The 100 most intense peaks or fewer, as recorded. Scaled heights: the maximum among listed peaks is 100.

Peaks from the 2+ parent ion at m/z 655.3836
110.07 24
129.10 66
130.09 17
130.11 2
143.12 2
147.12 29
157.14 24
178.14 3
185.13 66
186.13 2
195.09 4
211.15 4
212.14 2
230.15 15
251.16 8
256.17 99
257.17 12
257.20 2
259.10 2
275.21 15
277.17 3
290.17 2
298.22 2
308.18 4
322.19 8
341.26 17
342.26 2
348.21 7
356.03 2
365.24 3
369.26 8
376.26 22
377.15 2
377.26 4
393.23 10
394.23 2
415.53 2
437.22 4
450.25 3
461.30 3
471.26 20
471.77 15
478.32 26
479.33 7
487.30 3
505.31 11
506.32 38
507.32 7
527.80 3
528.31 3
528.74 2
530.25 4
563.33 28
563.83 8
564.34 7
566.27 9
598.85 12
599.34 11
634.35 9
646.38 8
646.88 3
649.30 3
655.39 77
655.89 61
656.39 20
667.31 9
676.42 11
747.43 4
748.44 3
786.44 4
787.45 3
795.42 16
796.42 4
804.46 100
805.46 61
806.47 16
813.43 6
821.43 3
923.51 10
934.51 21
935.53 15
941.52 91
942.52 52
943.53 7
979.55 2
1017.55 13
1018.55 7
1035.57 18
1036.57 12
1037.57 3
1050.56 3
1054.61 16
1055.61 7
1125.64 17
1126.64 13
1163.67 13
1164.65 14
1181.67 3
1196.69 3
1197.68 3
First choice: IAALHGLEETKK 99%
Calculated monoisotopic mass: 1308.7402 Da
Precursor mass error: +9.5 ppm
Bond coverage: 11 of 11
From protein: Kelch-like protein 14 (KLHL14, Q9P2G3)
Position in protein: 192-203
Protein's organism: Homo sapiens
Labelled peaks:
mz,ion
147.12,y1 +K
275.21,y2 +K
376.26,y3 +T
505.31,y4 +E
634.35,y5 +E
747.43,y6 +L
804.46,y7 +G
941.52,y8 +H
471.26,y8 2+
1054.61,y9 +L
527.80,y9 2+
1125.64,y10 +A
1196.69,y11 +A
598.85,y11 2+
185.13,b2 +IA
256.17,b3 +A
369.26,b4 +L
506.32,b5 +H
676.42,b7 +GL
934.51,b9 +EE
1035.57,b10 +T
129.10,y1-H2O
130.09,y1-NH3
487.30,y4-H2O
786.44,y7-H2O
923.51,y8-H2O
1017.55,b10-H2O
157.14,a2
341.26,a4
478.32,a5
646.38,p-H2O 2+
655.39,p 2+
195.09,internal HG
212.14,internal TK-H2O
230.15,internal TK
251.16,internal LH
259.10,internal EE
308.18,internal LHG
322.19,internal ALH
393.23,internal AALH
437.22,internal HGLE
110.07,immonium H
130.11,y1-H2O M+1
186.13,b2 M+1
257.17,b3 M+1
342.26,a4 M+1
377.26,y3 M+1
394.23,internal AALH M+1
471.77,y8 2+ M+1
479.33,a5 M+1
507.32,b5 M+1
528.31,y9 2+ M+1
599.34,y11 2+ M+1
646.88,p-H2O 2+ M+1
655.89,p 2+ M+1
656.39,p 2+ M+2
748.44,y6 M+1
787.45,y7-H2O M+1
805.46,y7 M+1
806.47,y7 M+2
942.52,y8 M+1
943.53,y8 M+2
1018.55,b10-H2O M+1
1036.57,b10 M+1
1037.57,b10 M+2
1055.61,y9 M+1
1126.64,y10 M+1

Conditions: This sample is of Homo sapiens origin. Digestion enzyme: trypsin. Fragmentation technique: HCD.